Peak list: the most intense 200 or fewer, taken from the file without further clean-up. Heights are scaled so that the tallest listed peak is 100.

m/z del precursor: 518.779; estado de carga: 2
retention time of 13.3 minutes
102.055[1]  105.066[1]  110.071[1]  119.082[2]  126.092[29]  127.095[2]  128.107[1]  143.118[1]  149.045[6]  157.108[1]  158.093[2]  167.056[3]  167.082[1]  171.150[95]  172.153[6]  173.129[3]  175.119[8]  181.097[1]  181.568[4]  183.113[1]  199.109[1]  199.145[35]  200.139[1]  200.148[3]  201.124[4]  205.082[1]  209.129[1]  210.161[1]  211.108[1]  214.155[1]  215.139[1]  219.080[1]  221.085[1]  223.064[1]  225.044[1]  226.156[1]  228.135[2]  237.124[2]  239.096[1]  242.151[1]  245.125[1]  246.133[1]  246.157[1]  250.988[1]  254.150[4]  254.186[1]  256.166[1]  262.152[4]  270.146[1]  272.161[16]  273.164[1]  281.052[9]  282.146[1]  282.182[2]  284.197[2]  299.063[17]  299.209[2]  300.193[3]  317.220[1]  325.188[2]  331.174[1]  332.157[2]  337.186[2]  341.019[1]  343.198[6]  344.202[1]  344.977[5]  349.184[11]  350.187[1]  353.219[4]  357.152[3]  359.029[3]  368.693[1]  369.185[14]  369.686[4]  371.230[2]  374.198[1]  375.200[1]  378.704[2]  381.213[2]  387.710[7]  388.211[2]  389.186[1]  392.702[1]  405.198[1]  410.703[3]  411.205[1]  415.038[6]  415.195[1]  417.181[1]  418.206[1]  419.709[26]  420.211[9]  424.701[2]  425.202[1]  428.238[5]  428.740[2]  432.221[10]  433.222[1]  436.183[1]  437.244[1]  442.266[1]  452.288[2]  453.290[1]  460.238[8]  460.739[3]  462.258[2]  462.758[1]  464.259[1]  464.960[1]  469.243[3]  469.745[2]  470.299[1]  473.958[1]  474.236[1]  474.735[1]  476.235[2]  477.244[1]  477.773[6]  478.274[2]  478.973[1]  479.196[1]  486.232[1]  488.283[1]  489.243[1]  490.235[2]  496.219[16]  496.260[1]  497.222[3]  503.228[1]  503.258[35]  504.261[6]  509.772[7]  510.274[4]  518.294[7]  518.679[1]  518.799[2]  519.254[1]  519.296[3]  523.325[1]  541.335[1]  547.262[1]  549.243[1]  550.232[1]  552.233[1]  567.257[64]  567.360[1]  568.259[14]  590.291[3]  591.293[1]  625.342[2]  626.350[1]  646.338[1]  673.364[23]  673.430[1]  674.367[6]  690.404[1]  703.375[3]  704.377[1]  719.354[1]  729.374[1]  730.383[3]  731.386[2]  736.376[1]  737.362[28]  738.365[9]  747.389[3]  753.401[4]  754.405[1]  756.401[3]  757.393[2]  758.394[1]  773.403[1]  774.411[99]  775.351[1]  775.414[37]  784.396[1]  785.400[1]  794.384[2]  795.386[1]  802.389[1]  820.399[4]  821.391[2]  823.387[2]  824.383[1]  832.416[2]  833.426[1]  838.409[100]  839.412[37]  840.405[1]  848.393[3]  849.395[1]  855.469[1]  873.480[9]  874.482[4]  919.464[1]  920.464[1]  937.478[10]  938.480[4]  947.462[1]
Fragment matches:
mz,ion
126.092,imm(K(ac)-17)
127.095,imm(K(ac)-17) iso1
143.118,imm(K(ac))
157.108,y1-18
158.093,y1-17
171.150,a2
172.153,a2 iso1
173.129,internal-VT-28
175.119,y1
183.113,internal-VT-18
199.145,b2
200.148,b2 iso1
201.124,internal-VT
214.155,internal-K[+42.0106]A-28
219.080,internal-AM[+15.9949]
242.151,internal-K[+42.0106]A
245.125,y2-17
254.150,internal-TK[+42.0106]-18
262.152,y2
272.161,internal-TK[+42.0106]
273.164,internal-TK[+42.0106] iso1
282.182,b3-18
300.193,b3
325.188,internal-TK[+42.0106]A-18
331.174,y3-18
332.157,y3-17
337.186,y6-64^2
343.198,internal-TK[+42.0106]A
344.202,internal-TK[+42.0106]A iso1
349.184,y3
350.187,y3 iso1
353.219,internal-VTK[+42.0106]-18
369.185,y6^2
369.686,y6^2 iso1
371.230,internal-VTK[+42.0106]
387.710,y7-64^2
388.211,y7-64^2 iso1
389.186,internal-K[+42.0106]AM[+15.9949]
410.703,y7-18^2
411.205,y7-18^2 iso1
419.709,y7^2
420.211,y7^2 iso1
432.221,y4-64
433.222,y4-64 iso1
437.244,y8-64^2
442.266,internal-VTK[+42.0106]A
452.288,b4-18
453.290,b4-18 iso1
460.238,y8-18^2
460.739,y8-18^2 iso1
469.243,y8^2
469.745,y8^2 iso1
470.299,b4
479.196,y4-17
490.235,internal-TK[+42.0106]AM[+15.9949]
496.219,y4
497.222,y4 iso1
503.258,y5-64
504.261,y5-64 iso1
509.772,prec-18^2
510.274,prec-18^2 iso1
523.325,b5-18
541.335,b5
549.243,y5-18
550.232,y5-17
567.257,y5
568.259,y5 iso1
673.364,y6-64
674.367,y6-64 iso1
719.354,y6-18
737.362,y6
738.365,y6 iso1
757.393,b7-18
758.394,b7-18 iso1
774.411,y7-64
775.414,y7-64 iso1
820.399,y7-18
821.391,y7-17
838.409,y7
839.412,y7 iso1
873.480,y8-64
874.482,y8-64 iso1
919.464,y8-18
920.464,y8-18 iso1
937.478,y8
938.480,y8 iso1
Hits:
1. VVTK[+42.0106]AM[+15.9949]SSR (confident, 99%)
Formula: C42H77N13O15S; Calculated mass: 1035.5383 Da; Matched intensity: 82%; Cleavages seen: 8 of 8; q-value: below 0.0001; Observed mass: 1035.543 Da; Stretches of unproven order: none

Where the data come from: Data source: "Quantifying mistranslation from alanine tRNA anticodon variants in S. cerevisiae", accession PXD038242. Organism of origin: Saccharomyces cerevisiae. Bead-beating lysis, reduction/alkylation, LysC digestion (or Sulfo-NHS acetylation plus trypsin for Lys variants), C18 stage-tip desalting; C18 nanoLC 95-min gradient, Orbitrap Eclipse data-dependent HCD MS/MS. Peptides were generated by digestion with trypsin. Which instrument and fragmentation? Orbitrap Eclipse and HCD.